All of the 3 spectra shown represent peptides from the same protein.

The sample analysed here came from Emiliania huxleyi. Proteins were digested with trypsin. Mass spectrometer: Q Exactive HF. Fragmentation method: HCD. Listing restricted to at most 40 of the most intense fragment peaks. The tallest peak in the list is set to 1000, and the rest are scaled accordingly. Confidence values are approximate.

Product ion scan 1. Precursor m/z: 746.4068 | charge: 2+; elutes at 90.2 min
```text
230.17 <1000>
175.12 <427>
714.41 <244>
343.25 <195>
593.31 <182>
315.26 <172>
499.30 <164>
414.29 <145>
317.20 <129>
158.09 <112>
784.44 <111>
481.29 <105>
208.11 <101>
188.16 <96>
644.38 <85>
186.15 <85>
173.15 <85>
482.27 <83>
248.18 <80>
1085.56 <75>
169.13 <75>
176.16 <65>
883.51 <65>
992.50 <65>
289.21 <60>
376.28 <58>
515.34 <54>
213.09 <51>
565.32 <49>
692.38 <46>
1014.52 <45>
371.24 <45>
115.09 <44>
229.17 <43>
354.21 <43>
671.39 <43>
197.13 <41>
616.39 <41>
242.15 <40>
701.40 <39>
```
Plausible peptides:
#1 (tmt)-LATEM(ox)GVLQER (confidence 99%)
Fragment ions:
m/z 158.09: y1-NH3+
m/z 175.12: y1+
m/z 230.17: intact tag
m/z 315.26: a1+
m/z 343.25: b1+
m/z 414.29: b2+
m/z 515.34: b3+
m/z 616.39: a4+
m/z 644.38: b4+
m/z 701.40: y6+
m/z 714.41: p-CH4SO++
m/z 784.44: b6-CH4SO+
m/z 883.51: b7-CH4SO+
m/z 1014.52: y9-CH4SO+
m/z 1085.56: y10-CH4SO+

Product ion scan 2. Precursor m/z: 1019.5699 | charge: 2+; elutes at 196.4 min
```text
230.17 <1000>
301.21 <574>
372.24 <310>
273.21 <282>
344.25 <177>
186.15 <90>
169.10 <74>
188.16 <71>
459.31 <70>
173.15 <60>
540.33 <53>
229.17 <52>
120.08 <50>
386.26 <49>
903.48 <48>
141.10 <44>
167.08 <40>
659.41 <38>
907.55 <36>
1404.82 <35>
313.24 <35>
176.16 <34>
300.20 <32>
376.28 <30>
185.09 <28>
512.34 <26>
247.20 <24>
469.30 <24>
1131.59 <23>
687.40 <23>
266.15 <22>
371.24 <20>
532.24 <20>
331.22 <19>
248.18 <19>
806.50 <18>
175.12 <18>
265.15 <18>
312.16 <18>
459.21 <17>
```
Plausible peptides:
#1 (tmt)-AAPAFTDLDTK(tmt)PSVF (confidence 99%)
Fragment ions:
m/z 120.08: immonium F
m/z 141.10: internal AP-CO
m/z 167.08: internal PS-H2O
m/z 169.10: internal AP
m/z 185.09: internal PS
m/z 230.17: intact tag
m/z 265.15: y2+
m/z 273.21: a1+
m/z 301.21: b1+
m/z 344.25: a2+
m/z 372.24: b2+
m/z 459.31: internal TK(tmt)
m/z 469.30: b3+
m/z 512.34: a4+
m/z 532.24: internal PAFTD
m/z 540.33: b4+
m/z 659.41: a5+
m/z 687.40: b5+
m/z 806.50: y5+
m/z 903.48: b7+
m/z 907.55: y6+
m/z 1131.59: b9+

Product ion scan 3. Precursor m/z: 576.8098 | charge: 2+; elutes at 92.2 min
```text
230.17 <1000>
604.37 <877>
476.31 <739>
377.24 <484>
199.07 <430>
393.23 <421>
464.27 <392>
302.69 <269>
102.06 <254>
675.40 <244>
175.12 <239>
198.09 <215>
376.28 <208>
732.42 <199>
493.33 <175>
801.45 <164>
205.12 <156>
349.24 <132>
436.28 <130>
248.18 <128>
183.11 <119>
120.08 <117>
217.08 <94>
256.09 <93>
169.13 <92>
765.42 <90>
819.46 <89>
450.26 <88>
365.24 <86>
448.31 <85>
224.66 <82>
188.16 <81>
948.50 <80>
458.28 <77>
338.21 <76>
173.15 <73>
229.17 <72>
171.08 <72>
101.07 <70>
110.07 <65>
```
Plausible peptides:
#1 (tmt)-FVQAGSEVS (confidence 99%)
Fragment ions:
m/z 101.07: immonium Q
m/z 102.06: immonium E
m/z 120.08: immonium F
m/z 205.12: y2+
m/z 230.17: intact tag
m/z 349.24: a1+
m/z 377.24: b1+
m/z 448.31: a2+
m/z 476.31: b2+
m/z 604.37: b3+
m/z 675.40: b4+
m/z 732.42: b5+
m/z 801.45: b6-H2O+
m/z 819.46: b6+
m/z 948.50: b7+

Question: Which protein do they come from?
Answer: ATP synthase subunit beta, chloroplastic (atpB, Q4G3C8).

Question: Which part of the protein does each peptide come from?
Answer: AAPAFTDLDTKPSVF (118-132), FVQAGSEVS (261-269), LATEMGVLQER (285-295).

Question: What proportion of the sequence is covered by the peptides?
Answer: The coverage comes to 35 of 476 residues, or 7%.